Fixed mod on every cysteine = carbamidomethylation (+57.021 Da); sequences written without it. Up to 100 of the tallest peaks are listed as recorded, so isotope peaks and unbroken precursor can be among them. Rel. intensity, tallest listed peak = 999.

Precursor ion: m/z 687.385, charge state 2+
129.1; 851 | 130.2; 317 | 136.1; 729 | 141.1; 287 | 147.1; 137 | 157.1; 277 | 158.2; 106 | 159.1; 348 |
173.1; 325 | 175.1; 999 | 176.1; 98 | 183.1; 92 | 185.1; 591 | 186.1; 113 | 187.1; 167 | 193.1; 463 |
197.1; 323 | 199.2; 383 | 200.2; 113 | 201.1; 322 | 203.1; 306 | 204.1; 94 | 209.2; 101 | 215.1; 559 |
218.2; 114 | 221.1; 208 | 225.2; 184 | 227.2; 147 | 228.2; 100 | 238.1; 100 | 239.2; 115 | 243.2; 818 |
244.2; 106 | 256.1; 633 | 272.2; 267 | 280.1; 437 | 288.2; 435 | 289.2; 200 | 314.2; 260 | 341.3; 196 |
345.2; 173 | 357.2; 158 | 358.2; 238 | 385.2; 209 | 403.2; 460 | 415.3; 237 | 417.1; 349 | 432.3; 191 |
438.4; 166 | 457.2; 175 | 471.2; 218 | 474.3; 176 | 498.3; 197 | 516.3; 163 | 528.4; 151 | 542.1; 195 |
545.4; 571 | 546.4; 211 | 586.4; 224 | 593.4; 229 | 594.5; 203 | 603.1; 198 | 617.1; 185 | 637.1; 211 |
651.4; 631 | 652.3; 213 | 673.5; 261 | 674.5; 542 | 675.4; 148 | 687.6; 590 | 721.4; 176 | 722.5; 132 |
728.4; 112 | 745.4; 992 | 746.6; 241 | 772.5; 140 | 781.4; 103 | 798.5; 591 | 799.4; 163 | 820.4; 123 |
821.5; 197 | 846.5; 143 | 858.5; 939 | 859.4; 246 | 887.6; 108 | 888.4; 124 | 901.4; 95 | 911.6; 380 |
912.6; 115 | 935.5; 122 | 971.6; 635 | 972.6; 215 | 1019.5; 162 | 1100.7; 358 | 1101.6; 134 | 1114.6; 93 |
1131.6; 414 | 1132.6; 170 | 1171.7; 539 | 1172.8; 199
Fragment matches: y1 = 147.1, y3 = 432.3, y4 = 545.4, y5 = 674.5, y6 = 745.4, y7 = 858.5, y8 = 971.6, y9 = 1100.7, y10 = 1171.7, y10^2 = 586.4, y11^2 = 637.1, b2 = 203.1, b4 = 403.2, b5 = 516.3, y1-H2O = 129.1, y3-NH3 = 415.3, y6-NH3 = 728.4, b2-H2O = 185.1, b3-H2O = 256.1, b4-H2O = 385.2, b5-H2O = 498.3, a2 = 175.1, y4 M+1 = 546.4, y5 M+1 = 675.4, y6 M+1 = 746.6, y7 M+1 = 859.4, y8 M+1 = 972.6, y9 M+1 = 1101.6, y10 M+1 = 1172.8
Interpretation: TTAELLAELREK, 0.99
Mods: none | Chemical formula: C59H104N16O21 | Monoisotopic mass: 1372.7562 Da | Backbone bonds with an ion: 10 of 11 | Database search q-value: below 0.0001 | Species: Mycolicibacterium smegmatis | Observed mass: 1372.755 Da

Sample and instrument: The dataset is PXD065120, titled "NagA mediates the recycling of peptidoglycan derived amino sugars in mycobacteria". Biological source: Mycolicibacterium smegmatis. The sample: material: whole cells; medium: Middlebrook 7H9; time: mid-exponential phase (OD600 0.8); genotype: wild type. The protease used was trypsin. Which instrument? Orbitrap Fusion. Expect fragment mass errors of up to 0.5 m/z.